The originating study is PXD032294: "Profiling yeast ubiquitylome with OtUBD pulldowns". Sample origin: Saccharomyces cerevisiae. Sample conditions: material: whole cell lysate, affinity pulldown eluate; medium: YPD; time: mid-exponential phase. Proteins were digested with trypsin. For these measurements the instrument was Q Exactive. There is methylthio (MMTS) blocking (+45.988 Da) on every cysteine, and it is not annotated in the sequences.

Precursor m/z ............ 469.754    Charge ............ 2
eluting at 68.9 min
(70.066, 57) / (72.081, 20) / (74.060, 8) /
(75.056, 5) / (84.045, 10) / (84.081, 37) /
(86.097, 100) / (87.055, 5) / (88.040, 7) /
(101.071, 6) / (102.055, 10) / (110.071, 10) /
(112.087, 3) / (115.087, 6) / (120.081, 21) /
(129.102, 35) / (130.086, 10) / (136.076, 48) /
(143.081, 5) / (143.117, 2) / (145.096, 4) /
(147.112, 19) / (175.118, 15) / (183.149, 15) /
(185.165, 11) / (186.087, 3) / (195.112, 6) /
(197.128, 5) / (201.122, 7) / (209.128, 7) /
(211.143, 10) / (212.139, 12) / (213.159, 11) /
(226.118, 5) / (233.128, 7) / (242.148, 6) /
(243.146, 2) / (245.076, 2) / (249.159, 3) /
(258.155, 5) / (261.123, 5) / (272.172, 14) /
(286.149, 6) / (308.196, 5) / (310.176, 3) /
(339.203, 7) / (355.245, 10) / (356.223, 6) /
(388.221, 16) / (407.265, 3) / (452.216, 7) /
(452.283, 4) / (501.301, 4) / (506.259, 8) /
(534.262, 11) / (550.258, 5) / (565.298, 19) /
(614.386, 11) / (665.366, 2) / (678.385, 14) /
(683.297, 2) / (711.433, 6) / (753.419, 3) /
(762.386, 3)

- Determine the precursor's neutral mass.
  Neutral mass = 2 × (m/z − 1.00728) = 937.493 Da.

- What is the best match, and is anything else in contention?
  YPLLSM[Oxidation]AK (prob. 0.99)

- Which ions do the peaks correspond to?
  y1 147.112
y4 452.216
y5 565.298
y6 678.385
y7²⁺ 388.221
b2 261.123
y1-H2O 129.102
y1-NH3 130.086
y2-NH3 201.122
y5-CH4SO 501.301
y6-CH4SO 614.386
y7-CH4SO 711.433
y7-CH4SO²⁺ 356.223
a2 233.128
int(PL-CO) 183.149
int(PL) 211.143
imm. P 70.066
imm. K-NH3 84.081
imm. L/I 86.097
imm. Y 136.076

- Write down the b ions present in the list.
  b2.

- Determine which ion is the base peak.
  m/z 86.097 = imm. L/I; the immonium ion of leucine or isoleucine.

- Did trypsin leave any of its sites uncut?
  None were missed.